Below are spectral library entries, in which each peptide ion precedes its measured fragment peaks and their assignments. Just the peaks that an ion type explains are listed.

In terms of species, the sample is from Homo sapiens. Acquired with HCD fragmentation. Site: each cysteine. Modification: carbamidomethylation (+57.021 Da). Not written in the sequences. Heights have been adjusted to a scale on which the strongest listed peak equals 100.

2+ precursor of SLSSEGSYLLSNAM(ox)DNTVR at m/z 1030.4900
173.129 17 a2
175.121 18 y1
201.124 14 b2
274.189 6 y2
288.158 4 b3
486.229 7 b5-18
489.282 28 y4
543.243 6 b6-18
604.308 16 y5
751.346 18 y6
793.342 9 b8-18
822.378 16 y7
872.426 15 y8-64
906.432 13 b9-18
924.449 5 b9
936.421 29 y8
959.461 44 y9-64
1023.458 100 y9
1072.548 36 y10-64
1119.526 5 y10-17
1136.545 67 y10
1185.630 24 y11-64
1249.629 44 y11
1348.690 12 y12-64
1349.700 13 y12-64 iso1
1412.697 20 y12
1492.743 10 y14-64
1499.735 11 y13
1556.742 16 y14
How sure: secure, 99%